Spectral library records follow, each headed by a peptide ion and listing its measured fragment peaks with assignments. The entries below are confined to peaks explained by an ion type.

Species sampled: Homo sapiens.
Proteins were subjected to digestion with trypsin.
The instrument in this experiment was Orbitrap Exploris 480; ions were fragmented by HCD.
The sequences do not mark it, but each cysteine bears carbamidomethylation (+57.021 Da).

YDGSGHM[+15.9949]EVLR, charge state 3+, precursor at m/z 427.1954
Mz 136.076 | y 999 | assignment immonium Y
Mz 558.759 | y 266 | assignment y10++
Mz 469.246 | y 258 | assignment y9-CH4SO++
Mz 526.760 | y 230 | assignment y10-CH4SO++
Mz 501.245 | y 175 | assignment y9++
Mz 251.102 | y 132 | assignment a2
Mz 279.097 | y 106 | assignment b2
Mz 599.352 | y 106 | assignment y5-CH4SO
Mz 175.119 | y 105 | assignment y1
Mz 549.752 | y 93 | assignment y10-H2O++
Mz 516.314 | y 79 | assignment y4
Mz 368.709 | y 77 | assignment y6-CH4SO++
Mz 387.272 | y 75 | assignment y3
Mz 400.708 | y 68 | assignment y6++
Mz 429.220 | y 52 | assignment y7++
Mz 793.427 | y 47 | assignment y7-CH4SO
Probability: 99%

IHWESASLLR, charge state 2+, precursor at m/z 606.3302
Mz 961.510 | y 999 | assignment y8
Mz 251.150 | y 546 | assignment b2
Mz 549.788 | y 488 | assignment y9++
Mz 775.430 | y 275 | assignment y7
Mz 223.155 | y 151 | assignment a2
Mz 437.229 | y 124 | assignment b3
Mz 646.389 | y 121 | assignment y6
Mz 175.119 | y 74 | assignment y1
Mz 324.146 | y 35 | assignment HW internal
Mz 201.123 | y 32 | assignment SL internal
Mz 597.326 | y 24 | assignment precursor-H2O++
Mz 296.151 | y 20 | assignment HW-CO internal
Probability: 99%

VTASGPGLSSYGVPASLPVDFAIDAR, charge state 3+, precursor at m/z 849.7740
Mz 1003.520 | y 999 | assignment y9
Mz 1176.590 | y 338 | assignment b13
Mz 238.119 | y 295 | assignment PAS-H2O internal
Mz 686.366 | y 227 | assignment y13++
Mz 502.264 | y 224 | assignment y9++
Mz 246.156 | y 142 | assignment y2
Mz 256.129 | y 141 | assignment PAS internal
Mz 1158.580 | y 122 | assignment b13-H2O
Mz 1077.521 | y 105 | assignment b12
Mz 807.399 | y 92 | assignment y7
Mz 692.372 | y 87 | assignment y6
Mz 169.097 | y 86 | assignment PA internal
Mz 1059.508 | y 83 | assignment b12-H2O
Mz 136.076 | y 76 | assignment immonium Y
Mz 369.213 | y 73 | assignment PASL internal
Mz 120.081 | y 53 | assignment immonium F
Mz 683.373 | y 52 | assignment b8
Mz 141.102 | y 47 | assignment PA-CO internal
Mz 361.183 | y 46 | assignment y3
Mz 1116.602 | y 46 | assignment y10
Mz 175.119 | y 43 | assignment y1
Mz 1148.591 | y 42 | assignment a13
Mz 173.129 | y 39 | assignment a2
Mz 558.807 | y 38 | assignment y10++
Mz 201.123 | y 36 | assignment b2
Mz 169.133 | y 34 | assignment VP-CO internal
Mz 197.128 | y 32 | assignment VP internal
Mz 254.150 | y 31 | assignment b3-H2O
Mz 545.304 | y 31 | assignment y5
Mz 770.404 | y 30 | assignment b9
Mz 312.156 | y 28 | assignment PVD internal
Probability: 99%

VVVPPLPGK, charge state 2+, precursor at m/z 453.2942
Mz 608.377 | y 999 | assignment y6
Mz 199.144 | y 851 | assignment b2
Mz 171.149 | y 671 | assignment a2
Mz 304.692 | y 337 | assignment y6++
Mz 707.445 | y 312 | assignment y7
Mz 169.134 | y 294 | assignment VP-CO internal
Mz 301.187 | y 256 | assignment y3
Mz 511.324 | y 206 | assignment y5
Mz 197.128 | y 173 | assignment VP internal
Mz 129.102 | y 161 | assignment y1-H2O
Mz 308.197 | y 114 | assignment PPL internal
Mz 147.113 | y 90 | assignment y1
Mz 298.213 | y 87 | assignment b3
Mz 407.266 | y 71 | assignment VPPL internal
Mz 283.177 | y 53 | assignment y3-H2O
Mz 130.086 | y 52 | assignment y1-NH3
Mz 414.271 | y 38 | assignment y4
Mz 806.512 | y 37 | assignment y8
Mz 354.226 | y 33 | assignment y7++
Mz 294.182 | y 31 | assignment VPP internal
Mz 284.161 | y 21 | assignment y3-NH3
Probability: 99%